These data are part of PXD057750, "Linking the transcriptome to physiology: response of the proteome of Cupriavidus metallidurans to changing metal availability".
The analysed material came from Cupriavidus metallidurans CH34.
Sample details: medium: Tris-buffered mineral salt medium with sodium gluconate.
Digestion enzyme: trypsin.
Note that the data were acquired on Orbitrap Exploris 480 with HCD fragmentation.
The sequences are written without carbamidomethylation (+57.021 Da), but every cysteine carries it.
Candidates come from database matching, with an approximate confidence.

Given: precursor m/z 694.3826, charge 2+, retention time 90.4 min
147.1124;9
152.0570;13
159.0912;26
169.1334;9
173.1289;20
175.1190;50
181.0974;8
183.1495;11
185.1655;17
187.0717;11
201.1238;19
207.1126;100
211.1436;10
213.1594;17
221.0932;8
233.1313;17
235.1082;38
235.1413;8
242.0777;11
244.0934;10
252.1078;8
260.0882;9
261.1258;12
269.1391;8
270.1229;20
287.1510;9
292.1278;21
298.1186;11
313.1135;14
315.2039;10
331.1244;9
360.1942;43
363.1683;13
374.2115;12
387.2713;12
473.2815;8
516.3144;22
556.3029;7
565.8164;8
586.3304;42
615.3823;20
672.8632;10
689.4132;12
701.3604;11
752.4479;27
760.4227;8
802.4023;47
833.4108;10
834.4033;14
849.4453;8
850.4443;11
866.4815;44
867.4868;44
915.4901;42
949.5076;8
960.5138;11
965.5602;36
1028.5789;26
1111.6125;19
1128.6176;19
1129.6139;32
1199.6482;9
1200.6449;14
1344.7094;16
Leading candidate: LVM[+15.9949]LLTDSPNIR, 99%
Theoretical neutral mass: 1386.7541 Da | Precursor mass error: -2.5 ppm | Matched intensity: 28% | Cleavages seen: 7 of 11 | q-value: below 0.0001 | Protein match: Lysine--tRNA ligase (lysS, Q1LPK6) | Position in protein: 492-503 | Taxon: Cupriavidus metallidurans | Neutral mass: 1386.751 Da | Stretches of unproven order: L1-V2, S8-I11
Assignments:
m/z 175.12: y1
m/z 185.17: a2
m/z 213.16: b2
m/z 360.19: b3
m/z 374.21: internal M[+15.9949]LL
m/z 473.28: b4
m/z 586.33: y5
m/z 701.36: y6
m/z 802.40: y7
m/z 915.49: y8
m/z 1028.58: y9
m/z 1111.61: y10-64
Likely interfering peptide: AYQWADGSAYVNHVELVR (3+, m/z 693.34): b2 235.11, b3 363.17, y3 387.27, y4 516.31, y5 615.38, y7 866.48, y9 1128.62, y10 1199.65